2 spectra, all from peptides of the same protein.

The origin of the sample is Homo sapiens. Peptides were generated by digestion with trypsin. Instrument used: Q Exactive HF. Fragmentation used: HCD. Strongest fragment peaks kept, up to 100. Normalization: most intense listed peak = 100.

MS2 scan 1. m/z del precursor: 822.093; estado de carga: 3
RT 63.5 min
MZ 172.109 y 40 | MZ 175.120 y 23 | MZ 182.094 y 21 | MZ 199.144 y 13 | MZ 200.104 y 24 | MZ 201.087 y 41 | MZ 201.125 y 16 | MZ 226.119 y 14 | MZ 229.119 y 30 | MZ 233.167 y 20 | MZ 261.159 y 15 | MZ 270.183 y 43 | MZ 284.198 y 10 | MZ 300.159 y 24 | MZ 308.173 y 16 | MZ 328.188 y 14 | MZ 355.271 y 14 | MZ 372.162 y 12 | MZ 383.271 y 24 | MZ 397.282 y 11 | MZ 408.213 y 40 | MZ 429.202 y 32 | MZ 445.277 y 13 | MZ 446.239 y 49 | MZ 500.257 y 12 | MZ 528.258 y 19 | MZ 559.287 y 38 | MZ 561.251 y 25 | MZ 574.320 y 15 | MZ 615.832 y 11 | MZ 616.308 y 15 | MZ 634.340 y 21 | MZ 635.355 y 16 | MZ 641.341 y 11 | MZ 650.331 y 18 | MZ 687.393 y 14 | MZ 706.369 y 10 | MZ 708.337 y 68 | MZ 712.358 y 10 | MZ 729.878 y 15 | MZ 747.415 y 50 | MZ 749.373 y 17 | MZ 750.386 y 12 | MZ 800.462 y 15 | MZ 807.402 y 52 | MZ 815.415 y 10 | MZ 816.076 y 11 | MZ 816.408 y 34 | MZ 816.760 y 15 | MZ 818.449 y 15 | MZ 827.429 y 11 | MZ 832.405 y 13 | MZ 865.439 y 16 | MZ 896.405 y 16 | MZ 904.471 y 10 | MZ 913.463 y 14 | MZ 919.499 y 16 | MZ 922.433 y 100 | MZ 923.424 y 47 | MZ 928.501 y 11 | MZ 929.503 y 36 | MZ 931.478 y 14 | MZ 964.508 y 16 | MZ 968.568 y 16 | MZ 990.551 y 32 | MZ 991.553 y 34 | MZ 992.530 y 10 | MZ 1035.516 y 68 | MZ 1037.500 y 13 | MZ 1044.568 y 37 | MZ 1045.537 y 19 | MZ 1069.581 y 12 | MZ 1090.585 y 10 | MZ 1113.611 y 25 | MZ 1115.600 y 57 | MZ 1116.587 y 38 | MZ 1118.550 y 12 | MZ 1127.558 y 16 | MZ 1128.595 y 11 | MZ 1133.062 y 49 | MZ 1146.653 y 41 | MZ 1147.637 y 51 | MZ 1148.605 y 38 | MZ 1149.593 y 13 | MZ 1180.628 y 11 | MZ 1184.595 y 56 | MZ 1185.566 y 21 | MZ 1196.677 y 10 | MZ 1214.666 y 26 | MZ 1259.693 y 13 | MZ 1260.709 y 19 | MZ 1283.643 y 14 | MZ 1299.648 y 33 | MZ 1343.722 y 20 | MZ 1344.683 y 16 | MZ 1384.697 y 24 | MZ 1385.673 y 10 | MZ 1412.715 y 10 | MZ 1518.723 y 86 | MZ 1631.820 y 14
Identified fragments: y1 +R at 175.120, y4 +AAE at 446.239, y6 +FD at 708.337, y7 +V at 807.402, y8 +D at 922.433, y9 +L at 1035.516, y10 +I at 1148.605, y15 at 1631.820, y15++ at 816.408, y16++ +H(cam) at 913.463, b2 +QA at 200.104, b19++ at 1045.537, b2-H2O at 182.094, b7-H2O at 815.415, b7-H2O++ at 408.213, b8-H2O at 928.501, b12-NH3 at 1299.648, b12-NH3++ at 650.331, b13-NH3 at 1412.715, b13-H2O++ at 706.369, a2 at 172.109, parent-H2O+++ at 816.076, internal-GEI at 300.159, internal-LDV at 328.188, internal-PQTIH(cam)L at 747.415
Rank 1: QAPQTIH(cam)LPSGEILDVFDAAER
Conf.: 0.90

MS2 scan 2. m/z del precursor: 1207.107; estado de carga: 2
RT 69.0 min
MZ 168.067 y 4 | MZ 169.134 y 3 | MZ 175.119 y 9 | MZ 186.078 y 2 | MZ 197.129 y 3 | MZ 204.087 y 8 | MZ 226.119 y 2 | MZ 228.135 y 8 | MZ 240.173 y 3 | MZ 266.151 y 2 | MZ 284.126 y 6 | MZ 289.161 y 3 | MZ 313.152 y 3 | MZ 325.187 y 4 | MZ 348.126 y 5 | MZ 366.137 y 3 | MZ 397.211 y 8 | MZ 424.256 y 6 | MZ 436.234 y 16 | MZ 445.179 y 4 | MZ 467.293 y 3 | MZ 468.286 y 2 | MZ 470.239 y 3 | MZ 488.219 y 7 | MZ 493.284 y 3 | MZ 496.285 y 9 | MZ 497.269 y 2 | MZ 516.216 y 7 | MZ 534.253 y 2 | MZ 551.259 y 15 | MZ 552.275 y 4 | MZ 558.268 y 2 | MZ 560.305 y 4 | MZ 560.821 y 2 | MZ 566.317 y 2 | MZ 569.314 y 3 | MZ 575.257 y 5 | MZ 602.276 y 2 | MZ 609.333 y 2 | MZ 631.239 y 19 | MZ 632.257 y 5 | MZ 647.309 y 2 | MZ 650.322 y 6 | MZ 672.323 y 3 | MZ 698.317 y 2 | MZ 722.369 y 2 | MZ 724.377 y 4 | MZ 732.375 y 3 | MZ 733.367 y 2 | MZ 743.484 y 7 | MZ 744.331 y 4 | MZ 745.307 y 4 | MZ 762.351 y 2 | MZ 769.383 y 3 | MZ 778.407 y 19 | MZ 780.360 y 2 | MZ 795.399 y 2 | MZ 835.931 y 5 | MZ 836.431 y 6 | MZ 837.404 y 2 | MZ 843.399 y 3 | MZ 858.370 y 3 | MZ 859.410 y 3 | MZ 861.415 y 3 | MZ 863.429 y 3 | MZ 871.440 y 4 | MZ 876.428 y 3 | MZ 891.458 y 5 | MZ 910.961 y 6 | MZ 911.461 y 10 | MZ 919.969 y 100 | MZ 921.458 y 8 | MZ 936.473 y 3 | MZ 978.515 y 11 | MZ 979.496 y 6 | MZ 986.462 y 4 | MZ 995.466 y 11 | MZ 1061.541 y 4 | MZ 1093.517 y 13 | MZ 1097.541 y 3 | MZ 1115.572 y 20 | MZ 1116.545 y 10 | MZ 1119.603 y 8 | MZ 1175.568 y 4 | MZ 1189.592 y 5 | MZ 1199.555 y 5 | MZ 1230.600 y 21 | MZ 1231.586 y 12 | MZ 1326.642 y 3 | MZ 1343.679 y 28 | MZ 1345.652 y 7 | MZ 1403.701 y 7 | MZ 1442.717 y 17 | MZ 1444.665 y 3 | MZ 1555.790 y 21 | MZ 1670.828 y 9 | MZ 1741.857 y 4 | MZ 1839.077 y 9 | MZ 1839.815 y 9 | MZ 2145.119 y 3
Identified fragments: y1 +R at 175.119, y2 +N at 289.161, y3 +F at 436.234, y4 +D at 551.259, y5 +V at 650.322, y7 +IQ at 891.458, y8 +S at 978.515, y9 +H at 1115.572, y10 +D at 1230.600, y11 +I at 1343.679, y12 +V at 1442.717, y13++ +L at 778.407, y14 +D at 1670.828, y14++ at 835.931, y15 +A at 1741.857, y15++ at 871.440, y16++ +P at 919.969, y17++ +C(triox) at 995.466, y19++ +PV at 1093.517, b2 +IN at 228.135, b3 +P at 325.187, b4 +V at 424.256, b5 +C(triox) at 575.257, b8 +PAD at 858.370, y9-H2O at 1097.541, y11-NH3 at 1326.642, y16-H2O++ at 910.961, y16-NH3++ at 911.461, y17-H2O++ at 986.462, internal-PV-CO at 169.134, internal-PV at 197.129, internal-PAD at 284.126, internal-PADL at 397.211, internal-PVC(triox)PA at 516.216, internal-PVC(triox)PAD at 631.239, y14++ iso1 at 836.431
Rank 1: INPVC(triox)PADLVIDHSIQVDFNR
Conf.: 0.90

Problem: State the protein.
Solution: Cytoplasmic aconitate hydratase (ACO1, P21399).

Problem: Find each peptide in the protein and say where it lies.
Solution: INPVCPADLVIDHSIQVDFNR (114-134), QAPQTIHLPSGEILDVFDAAER (737-758).

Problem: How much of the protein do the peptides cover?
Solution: In residues: 43 of 889, or 5%.